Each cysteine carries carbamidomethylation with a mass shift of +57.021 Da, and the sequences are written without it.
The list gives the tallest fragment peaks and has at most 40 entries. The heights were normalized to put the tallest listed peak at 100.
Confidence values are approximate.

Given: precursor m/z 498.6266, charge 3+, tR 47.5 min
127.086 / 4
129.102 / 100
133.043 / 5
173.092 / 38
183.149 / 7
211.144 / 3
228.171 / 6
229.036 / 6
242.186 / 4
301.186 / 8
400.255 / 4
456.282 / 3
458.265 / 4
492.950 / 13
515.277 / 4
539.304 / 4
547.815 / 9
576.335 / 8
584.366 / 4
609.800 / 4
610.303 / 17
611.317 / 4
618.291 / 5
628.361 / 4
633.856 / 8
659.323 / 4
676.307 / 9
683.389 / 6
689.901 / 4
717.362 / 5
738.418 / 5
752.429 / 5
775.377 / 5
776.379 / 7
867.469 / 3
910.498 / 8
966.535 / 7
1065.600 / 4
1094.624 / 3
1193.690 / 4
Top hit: KVDLKGPQIDVKGP 99%
Modified residues: none
Error: -2.2 ppm
Source protein: Protein AHNAK2 (AHNAK2, Q8IVF2)
Protein's organism: Homo sapiens
Precursor neutral mass: 1492.858 Da
Order taken from the database: G6-Q8
Marked peaks: 173.092 is y2, 211.144 is b2-17, 228.171 is b2, 242.186 is int LK, 301.186 is y3, 400.255 is y4, 456.282 is b4, 492.950 is prec-17^3+, 515.277 is y5, 539.304 is b10-17^2+, 547.815 is b10^2+, 576.335 is y11^2+, 584.366 is b5, 628.361 is y6, 633.856 is y12^2+, 683.389 is y13^2+, 689.901 is b13^2+, 738.418 is y7-18, 910.498 is y9, 1094.624 is b10, 1193.690 is b11

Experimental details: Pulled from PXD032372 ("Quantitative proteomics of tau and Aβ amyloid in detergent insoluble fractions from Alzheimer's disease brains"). The material is from Homo sapiens. Conditions of this sample: material: frontal cortex; clinical group: Alzheimer's disease. For digestion, Lys-N was used. Acquisition: HCD on Orbitrap Eclipse.